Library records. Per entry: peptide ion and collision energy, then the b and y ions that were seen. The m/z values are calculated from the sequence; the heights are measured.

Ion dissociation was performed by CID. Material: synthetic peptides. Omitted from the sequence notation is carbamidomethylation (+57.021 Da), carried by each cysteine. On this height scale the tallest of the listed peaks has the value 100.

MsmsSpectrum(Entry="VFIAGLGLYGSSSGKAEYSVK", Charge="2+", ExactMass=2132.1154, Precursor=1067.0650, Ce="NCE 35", mz_array=np.array([333.213,360.228,431.265,488.287,496.277,528.272,571.788,601.371,625.319,658.392,681.830,696.356,719.390,738.372,754.909,766.883,771.476,819.430,823.425,824.451,851.936,881.473,887.455,900.962,934.540,944.478,968.505,991.561,994.012,1017.531,1055.537,1078.593,1142.569,1165.625,1199.590,1252.657,1309.679,1362.654,1437.774,1475.738,1508.811,1532.759,1637.853,1645.843,1702.865,1773.902,1800.917,1886.986,1987.017]), intensity_array=np.array([6,10,10,13,29,6,10,16,10,10,10,23,10,6,13,16,39,29,42,35,58,32,42,16,23,45,13,55,45,45,26,10,19,3,100,13,10,81,16,42,13,81,13,13,26,16,10,3,13]), annotation=["y3","b3","b4","b5","y4","y10(2+)","y11(2+)","b6","y5","b7","y13(2+)","y6","b15(2+)","y14(2+)","b16(2+)","y15(2+)","b8","b17(2+)","y16(2+)","y7","y17(2+)","y8","y18(2+)","b18(2+)","b9","b19(2+)","y9","b10","b20(2+)","y20(2+)","y10","b11","y11","b12","y12","b13","b14","y13","b15","y14","b16","y15","b17","y16","y17","y18","b18","y19","b20"])

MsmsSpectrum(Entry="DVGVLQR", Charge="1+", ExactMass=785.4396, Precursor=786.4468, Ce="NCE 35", mz_array=np.array([272.124,303.178,371.193,416.262,484.277,515.330,671.420]), intensity_array=np.array([57,6,100,9,16,8,2]), annotation=["b3","y2","b4","y3","b5","y4","y6"])

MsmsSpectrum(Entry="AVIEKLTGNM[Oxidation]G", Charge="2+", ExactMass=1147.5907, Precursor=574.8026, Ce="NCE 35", mz_array=np.array([171.113,223.075,284.197,327.713,337.118,368.687,378.237,394.139,413.239,433.208,463.769,489.750,495.187,537.287,539.284,541.334,608.271,654.419,736.366,755.466,812.488,865.408,926.531,978.492]), intensity_array=np.array([3,11,7,3,12,2,3,64,16,1,4,100,29,39,11,18,9,26,27,90,16,22,9,33]), annotation=["b2","y2","b3","b6(2+)","y3","y7(2+)","b7(2+)","y4","b4","y8(2+)","b9(2+)","y9(2+)","y5","b10(2+)","y10(2+)","b5","y6","b6","y7","b7","b8","y8","b9","y9"])

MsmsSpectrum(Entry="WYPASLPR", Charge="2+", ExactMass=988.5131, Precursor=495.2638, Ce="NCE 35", mz_array=np.array([272.172,320.692,350.150,472.288,543.325,640.378,718.356]), intensity_array=np.array([1,22,49,1,2,100,1]), annotation=["y2","y6(2+)","b2","y4","y5","y6","b6"])

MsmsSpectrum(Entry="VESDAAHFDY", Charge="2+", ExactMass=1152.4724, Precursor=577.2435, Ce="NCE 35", mz_array=np.array([182.081,229.118,297.108,316.150,355.659,419.672,429.193,431.177,444.177,463.188,486.707,502.214,527.709,652.273,710.310,723.310,838.337,857.379,925.369,972.406,1054.411]), intensity_array=np.array([4,25,3,3,2,4,2,6,6,4,19,11,7,9,6,10,8,6,100,21,5]), annotation=["y1","b2","y2","b3","b7(2+)","y7(2+)","b8(2+)","b4","y3","y8(2+)","b9(2+)","b5","y9(2+)","y5","b7","y6","y7","b8","y8","b9","y9"])

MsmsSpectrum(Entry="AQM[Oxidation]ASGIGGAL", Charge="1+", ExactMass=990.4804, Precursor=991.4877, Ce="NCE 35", mz_array=np.array([418.175,487.287,505.208,562.229,574.320,645.357,675.313,732.334,789.356,792.392,860.393]), intensity_array=np.array([1,6,4,4,11,8,50,16,15,16,100]), annotation=["b4","y6","b5","b6","y7","y8","b7","b8","b9","y9","b10"])

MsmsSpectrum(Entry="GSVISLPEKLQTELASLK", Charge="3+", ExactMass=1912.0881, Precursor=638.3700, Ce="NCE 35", mz_array=np.array([244.129,347.229,357.213,381.224,418.266,444.245,445.253,512.805,531.350,557.329,576.835,627.359,630.364,660.393,678.890,691.880,735.432,748.422,761.440,778.948,783.425,827.457,835.490,885.025,889.499,911.520,1024.604]), intensity_array=np.array([3,3,7,2,1,4,1,2,2,20,11,19,1,4,100,2,21,2,12,82,3,2,32,2,4,1,2]), annotation=["b3","y3","b4","y7(2+)","y4","b5","y8(2+)","b10(2+)","y5","b6","b11(2+)","b12(2+)","y11(2+)","y6","y12(2+)","b13(2+)","y13(2+)","b14(2+)","y7","y14(2+)","b8","b16(2+)","y15(2+)","y16(2+)","y8","b9","b10"])

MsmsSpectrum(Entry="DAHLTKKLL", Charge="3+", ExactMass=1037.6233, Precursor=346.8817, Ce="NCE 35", mz_array=np.array([132.102,187.071,251.192,324.130,373.281,397.730,426.787,437.214,454.272,462.305,501.376,538.262,602.424,666.357,715.508]), intensity_array=np.array([4,6,4,7,5,9,100,9,19,12,4,4,5,1,1]), annotation=["y1","b2","y4(2+)","b3","y3","b7(2+)","y7(2+)","b4","b8(2+)","y8(2+)","y4","b5","y5","b6","y6"])

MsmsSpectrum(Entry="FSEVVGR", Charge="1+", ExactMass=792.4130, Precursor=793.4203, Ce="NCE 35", mz_array=np.array([232.140,235.108,331.209,364.150,430.277,463.219,559.320,562.287,619.309,646.352]), intensity_array=np.array([2,5,13,27,100,53,12,20,3,7]), annotation=["y2","b2","y3","b3","y4","b4","y5","b5","b6","y6"])

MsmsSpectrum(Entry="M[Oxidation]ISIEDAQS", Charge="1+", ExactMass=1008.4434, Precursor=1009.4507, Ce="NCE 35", mz_array=np.array([461.243,549.215,590.285,662.299,705.312,749.331,776.349,862.415,904.408]), intensity_array=np.array([3,5,8,5,13,7,22,1,100]), annotation=["b4","y5","b5","y6","b6","y7","b7","y8","b8"])

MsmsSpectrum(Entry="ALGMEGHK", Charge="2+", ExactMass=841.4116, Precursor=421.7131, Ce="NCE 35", mz_array=np.array([147.113,185.128,242.150,329.652,341.193,373.190,386.195,470.236,601.276,658.298,696.313,771.382]), intensity_array=np.array([2,16,3,28,5,2,27,9,6,100,5,1]), annotation=["y1","b2","b3","y6(2+)","y3","b4","y7(2+)","y4","y5","y6","b7","y7"])

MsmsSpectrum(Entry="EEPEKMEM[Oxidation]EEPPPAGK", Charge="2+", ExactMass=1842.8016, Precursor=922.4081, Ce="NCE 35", mz_array=np.array([356.145,372.224,469.277,485.188,486.229,566.330,613.283,616.270,680.318,695.372,736.800,744.323,744.839,793.365,824.415,849.355,857.887,873.366,971.450,1020.401,1100.493,1149.444,1231.533,1278.486,1359.628,1375.539,1472.592,1585.724,1640.682]), intensity_array=np.array([2,7,11,1,2,61,2,1,10,5,1,4,3,100,5,10,38,4,5,26,8,7,16,34,3,3,3,1,2]), annotation=["b3","y4","y5","b4","y9(2+)","y6","b5","y11(2+)","y12(2+)","y7","b12(2+)","b6","y13(2+)","y14(2+)","y8","b15(2+)","y15(2+)","b7","y9","b8","y10","b9","y11","b10","y12","b11","b12","y14","b14"])

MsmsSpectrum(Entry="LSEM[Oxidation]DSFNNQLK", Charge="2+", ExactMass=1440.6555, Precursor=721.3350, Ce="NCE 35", mz_array=np.array([260.197,330.166,388.255,477.201,502.298,556.756,592.228,616.341,621.277,664.793,679.260,763.410,826.329,850.442,940.372,965.469,1054.415,1112.504,1182.473,1241.547,1295.557,1328.579]), intensity_array=np.array([16,4,13,15,44,24,41,83,52,49,10,70,12,92,14,100,8,52,16,12,24,6]), annotation=["y2","b3","y3","b4","y4","y9(2+)","b5","y5","y10(2+)","y11(2+)","b6","y6","b7","y7","b8","y8","b9","y9","b10","y10","b11","y11"])

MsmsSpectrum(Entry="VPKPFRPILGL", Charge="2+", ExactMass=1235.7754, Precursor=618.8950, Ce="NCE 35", mz_array=np.array([197.128,302.207,325.223,456.787,468.295,512.344,520.834,524.837,553.348,569.345,668.445,725.446,815.514,912.567,935.583,1040.661,1048.667,1137.714]), intensity_array=np.array([2,1,10,5,2,17,98,15,29,43,3,5,3,100,3,11,2,1]), annotation=["b2","y3","b3","y8(2+)","b8(2+)","y5","y9(2+)","b9(2+)","b10(2+)","b5","y6","b6","y7","y8","b8","y9","b9","y10"])